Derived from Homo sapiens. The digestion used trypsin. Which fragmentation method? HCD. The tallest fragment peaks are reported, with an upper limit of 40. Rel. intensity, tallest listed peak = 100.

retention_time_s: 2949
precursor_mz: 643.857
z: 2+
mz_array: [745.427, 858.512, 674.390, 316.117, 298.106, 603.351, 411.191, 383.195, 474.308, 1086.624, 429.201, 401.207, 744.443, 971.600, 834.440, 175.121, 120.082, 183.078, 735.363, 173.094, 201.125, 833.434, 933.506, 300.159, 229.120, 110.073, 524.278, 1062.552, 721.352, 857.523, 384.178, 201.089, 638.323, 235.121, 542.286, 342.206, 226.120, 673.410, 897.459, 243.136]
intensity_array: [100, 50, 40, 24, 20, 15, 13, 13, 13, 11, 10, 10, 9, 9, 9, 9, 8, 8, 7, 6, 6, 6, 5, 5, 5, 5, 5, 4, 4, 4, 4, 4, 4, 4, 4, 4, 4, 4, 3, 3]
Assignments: a2 173.094, y1 175.121, b2-H2O 183.078, b2 201.089, SL internal 201.125, DL internal 229.120, b3-H2O 298.106, ADL internal 300.159, b3 316.117, DLL internal 342.206, a4 401.207, b4-H2O 411.191, b4 429.201, y4 474.308, b5-H2O 524.278, b5 542.286, y5 603.351, y6 674.390, y7 745.427, y8 858.512, y9 971.600, y10 1086.624
Interpretation: EADLLAAQ(deam)SLVR
Probability: 0.99
Close rivals: none
Elemental formula: C55H95N15O20; Calculated monoisotopic mass: 1285.6878 Da; Cleavages seen: 8 of 11